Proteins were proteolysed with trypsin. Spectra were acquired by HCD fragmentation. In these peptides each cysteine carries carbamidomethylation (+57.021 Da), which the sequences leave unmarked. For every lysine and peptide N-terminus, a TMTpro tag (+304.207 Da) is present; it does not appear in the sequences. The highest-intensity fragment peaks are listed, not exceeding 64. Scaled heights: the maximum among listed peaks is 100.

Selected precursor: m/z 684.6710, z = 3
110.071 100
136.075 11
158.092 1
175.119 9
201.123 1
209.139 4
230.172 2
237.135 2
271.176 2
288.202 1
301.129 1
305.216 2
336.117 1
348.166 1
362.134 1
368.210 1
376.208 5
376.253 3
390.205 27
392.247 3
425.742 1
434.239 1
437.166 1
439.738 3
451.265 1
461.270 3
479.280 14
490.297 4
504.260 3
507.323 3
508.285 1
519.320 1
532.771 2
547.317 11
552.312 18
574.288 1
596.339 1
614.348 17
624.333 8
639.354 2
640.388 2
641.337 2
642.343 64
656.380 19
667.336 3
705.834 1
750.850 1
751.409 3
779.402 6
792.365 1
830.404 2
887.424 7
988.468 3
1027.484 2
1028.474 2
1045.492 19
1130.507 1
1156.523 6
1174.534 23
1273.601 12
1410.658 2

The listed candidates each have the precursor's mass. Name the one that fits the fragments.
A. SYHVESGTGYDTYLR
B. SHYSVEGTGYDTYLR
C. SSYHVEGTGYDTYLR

C
Totals of matched b and y ions: 13 for A, 18 for B and 22 for C.

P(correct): 0.99
Assignments: 110.071 -> Imm-H; 136.075 -> Imm-Y; 158.092 -> y1-NH3; 175.119 -> y1; 209.139 -> internal-HV-CO; 237.135 -> internal-HV; 271.176 -> y2-NH3; 288.202 -> y2; 301.129 -> internal-YH; 305.216 -> whole tag; 336.117 -> internal-GYD; 390.205 -> b4²⁺; 392.247 -> b1; 434.239 -> y3-NH3; 437.166 -> internal-TGYD; 439.738 -> b5²⁺; 451.265 -> y3; 461.270 -> b2-H2O; 479.280 -> b2; 504.260 -> b6²⁺; 532.771 -> b7²⁺; 552.312 -> y4; 574.288 -> b8-H2O²⁺; 614.348 -> a3; 624.333 -> b3-H2O; 642.343 -> b3; 667.336 -> y5; 705.834 -> y12²⁺; 750.850 -> b11²⁺; 751.409 -> a4; 779.402 -> b4; 792.365 -> b12-H2O²⁺; 830.404 -> y6; 887.424 -> y7; 988.468 -> y8; 1027.484 -> y9-H2O; 1028.474 -> y9-NH3; 1045.492 -> y9; 1156.523 -> y10-H2O; 1174.534 -> y10; 1273.601 -> y11; 1410.658 -> y12